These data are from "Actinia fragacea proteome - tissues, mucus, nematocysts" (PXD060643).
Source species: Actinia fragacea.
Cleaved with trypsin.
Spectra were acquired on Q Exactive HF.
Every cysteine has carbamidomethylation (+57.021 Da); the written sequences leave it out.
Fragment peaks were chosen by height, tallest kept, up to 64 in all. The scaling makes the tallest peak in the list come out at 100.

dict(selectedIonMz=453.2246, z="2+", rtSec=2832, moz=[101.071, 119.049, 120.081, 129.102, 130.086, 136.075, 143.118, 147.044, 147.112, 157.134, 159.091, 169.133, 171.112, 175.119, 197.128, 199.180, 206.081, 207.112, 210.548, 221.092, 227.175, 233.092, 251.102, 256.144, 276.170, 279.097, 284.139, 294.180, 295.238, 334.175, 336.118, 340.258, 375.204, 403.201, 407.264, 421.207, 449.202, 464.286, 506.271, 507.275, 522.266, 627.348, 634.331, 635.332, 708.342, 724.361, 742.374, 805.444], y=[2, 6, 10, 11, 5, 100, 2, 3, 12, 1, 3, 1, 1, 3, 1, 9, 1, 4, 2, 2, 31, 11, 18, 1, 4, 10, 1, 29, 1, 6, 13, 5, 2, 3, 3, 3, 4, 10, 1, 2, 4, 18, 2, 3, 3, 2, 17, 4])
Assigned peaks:
m/z 120.081: Imm-F
m/z 129.102: y1-H2O
m/z 130.086: y1-NH3
m/z 136.075: Imm-Y
m/z 143.118: int GI-CO
m/z 147.112: y1
m/z 171.112: int GI
m/z 221.092: int YG
m/z 251.102: a2
m/z 276.170: y2-H2O
m/z 279.097: b2
m/z 294.180: y2
m/z 334.175: int YGI
m/z 336.118: int DYG
m/z 407.264: y3
m/z 449.202: int DYGI
m/z 464.286: y4
m/z 627.348: y5
m/z 724.361: y6-H2O
m/z 742.374: y6
Peptide call: YDYGIFK (prob. 99%)
Modified residues: none | Elemental formula: C45H60N8O12 | Precursor error: +1.7 ppm | Bond coverage: 6 of 6 | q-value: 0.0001